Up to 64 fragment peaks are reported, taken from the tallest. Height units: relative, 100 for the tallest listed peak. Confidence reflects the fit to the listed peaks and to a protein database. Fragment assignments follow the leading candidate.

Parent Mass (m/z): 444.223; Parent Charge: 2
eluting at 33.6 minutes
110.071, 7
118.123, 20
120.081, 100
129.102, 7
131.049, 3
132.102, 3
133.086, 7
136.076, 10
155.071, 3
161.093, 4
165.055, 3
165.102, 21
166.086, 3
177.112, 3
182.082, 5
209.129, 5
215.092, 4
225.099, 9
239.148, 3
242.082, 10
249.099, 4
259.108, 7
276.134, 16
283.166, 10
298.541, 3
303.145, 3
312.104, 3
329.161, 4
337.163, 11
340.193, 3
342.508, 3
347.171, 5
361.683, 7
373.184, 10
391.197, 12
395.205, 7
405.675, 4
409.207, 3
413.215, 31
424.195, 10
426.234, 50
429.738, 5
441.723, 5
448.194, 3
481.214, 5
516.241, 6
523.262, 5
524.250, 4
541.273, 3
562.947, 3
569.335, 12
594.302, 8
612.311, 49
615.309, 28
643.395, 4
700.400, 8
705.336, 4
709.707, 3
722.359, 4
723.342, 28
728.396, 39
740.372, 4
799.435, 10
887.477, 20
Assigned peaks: {"132.102": "y1 +L", "413.215": "y4 +HSG", "541.273": "y5 +Q", "612.311": "y6 +A", "740.372": "y7 +Q", "276.134": "b2 +FQ", "347.171": "b3 +A", "395.205": "y4-H2O", "523.262": "y5-H2O", "524.250": "y5-NH3", "594.302": "y6-H2O", "722.359": "y7-H2O", "723.342": "y7-NH3", "361.683": "y7-H2O++", "259.108": "b2-NH3", "329.161": "b3-H2O", "225.099": "int(HS)", "337.163": "int(AQH)", "424.195": "int(AQHS)", "110.071": "Imm-H", "120.081": "Imm-F"}
Hits:
* FQAQHSGL (confidence 99%)
Chemical formula: C39H58N12O12
Calculated mass: 886.4297 Da
Bond coverage: 5 of 7
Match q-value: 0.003
Species: Homo sapiens
Order not fixed by the main ion series: H5-G7

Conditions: Sample source (organism): Homo sapiens. Sample details: material: primary tumor tissue (colon); clinical group: colorectal adenocarcinoma; extract: HLA class I peptides (W6/32 immunoprecipitation). The peptides under study were measured in the absence of a protease digestion step. Instrument | Orbitrap Ascend.